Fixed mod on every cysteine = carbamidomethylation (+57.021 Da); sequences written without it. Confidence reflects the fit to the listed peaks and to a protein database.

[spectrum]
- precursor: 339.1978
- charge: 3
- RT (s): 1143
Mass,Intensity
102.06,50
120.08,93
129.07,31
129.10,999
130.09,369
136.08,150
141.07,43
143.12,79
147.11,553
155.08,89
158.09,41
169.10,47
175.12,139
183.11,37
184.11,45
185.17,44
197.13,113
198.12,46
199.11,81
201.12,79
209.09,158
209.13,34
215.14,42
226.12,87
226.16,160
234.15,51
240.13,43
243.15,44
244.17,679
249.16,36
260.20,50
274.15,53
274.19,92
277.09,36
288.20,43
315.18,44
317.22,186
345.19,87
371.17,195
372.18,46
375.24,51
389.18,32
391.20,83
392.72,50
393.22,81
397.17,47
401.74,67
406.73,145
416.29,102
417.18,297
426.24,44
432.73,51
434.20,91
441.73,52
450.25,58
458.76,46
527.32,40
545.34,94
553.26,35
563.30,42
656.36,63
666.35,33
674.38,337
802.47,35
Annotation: 102.06 [Imm-E], 129.10 [y1-H2O], 130.09 [y1-NH3], 147.11 [y1], 260.20 [y2], 317.22 [y3], 401.74 [y7++], 416.29 [y4], 426.24 [b8-H2O++], 450.25 [y8-NH3++], 458.76 [y8++], 527.32 [y5-H2O], 545.34 [y5], 656.36 [y6-H2O], 674.38 [y6], 802.47 [y7]
Sequence: VNKEEVGLK
Probability correct: 99%
Modifications: none; Monoisotopic mass: 1014.5710 Da; Precursor error: +0.6 ppm; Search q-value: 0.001; Source protein: Electron transfer flavoprotein small subunit (etfB1, Q188I4); Residues: 211-219; Taxon: Clostridioides difficile; Observed mass: 1014.572 Da

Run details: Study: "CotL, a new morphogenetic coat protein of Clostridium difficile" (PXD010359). The sample was obtained from Clostridioides difficile 630. Conditions of this sample: strain: 630; material: spores; extract: total spore proteins, urea 8 M. Digestion enzyme: trypsin. Run on Q Exactive HF, fragmented with HCD.